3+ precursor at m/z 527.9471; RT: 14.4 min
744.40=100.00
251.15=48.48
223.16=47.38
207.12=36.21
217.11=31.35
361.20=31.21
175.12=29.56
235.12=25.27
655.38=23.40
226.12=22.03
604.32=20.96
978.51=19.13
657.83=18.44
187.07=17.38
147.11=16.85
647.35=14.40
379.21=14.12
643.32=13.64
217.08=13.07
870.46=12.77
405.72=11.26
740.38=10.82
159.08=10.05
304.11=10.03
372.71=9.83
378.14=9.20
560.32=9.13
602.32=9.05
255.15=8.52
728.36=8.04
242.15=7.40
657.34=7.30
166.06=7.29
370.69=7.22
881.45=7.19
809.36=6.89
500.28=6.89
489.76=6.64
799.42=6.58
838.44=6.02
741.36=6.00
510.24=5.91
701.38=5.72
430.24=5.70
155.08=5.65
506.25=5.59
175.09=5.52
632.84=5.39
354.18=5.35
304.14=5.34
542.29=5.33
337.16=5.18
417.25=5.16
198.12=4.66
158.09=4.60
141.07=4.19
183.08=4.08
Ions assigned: y1 +R 175.12, y6 560.32, y7 +S 647.35, y8 +P 744.40, y8^2 372.71, y9 +H 881.45, y10 +P 978.51, y10^2 489.76, y12^2 +PQ 602.32, b2 +HL 251.15, b3 +Q 379.21, b5 +PQ 604.32, b6 +P 701.38, b7 +H 838.44, y1-NH3 158.09, y13-H2O^2 657.34, y13-NH3^2 657.83, b3-H2O 361.20, a2 223.16, internal-SA-H2O 141.07, internal-SA 159.08, internal-QP-CO 198.12, internal-PH-CO 207.12, internal-QP 226.12, internal-PH 235.12, internal-LQ 242.15, internal-QPQ 354.18
Best hit: HLQPQPHPSASGGIR [0.99]
Modified residues: none
Formula: C68H108N24O20
Theoretical neutral mass: 1580.8172 Da
Error: +1.5 ppm
Share of listed intensity explained: 65%
Bond coverage: 8 of 14
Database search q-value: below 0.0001
Protein: Calmodulin regulated spectrin associated protein family member 2 (CAMSAP2, G5E5A1)
Precursor neutral mass: 1580.819 Da
Order not shown by the fragments: H1-L2, P4-Q5, A10-I14

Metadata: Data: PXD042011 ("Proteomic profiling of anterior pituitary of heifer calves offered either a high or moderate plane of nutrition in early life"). Species of origin: Bos taurus. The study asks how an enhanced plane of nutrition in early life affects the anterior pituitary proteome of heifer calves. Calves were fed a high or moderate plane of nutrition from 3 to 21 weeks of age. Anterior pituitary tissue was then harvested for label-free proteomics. Sample conditions: material: anterior pituitary; treatment: high plane of nutrition; time: 21 weeks of age. The proteins underwent trypsin digestion. Instrument used: Q Exactive HF. Fragmentation used: HCD.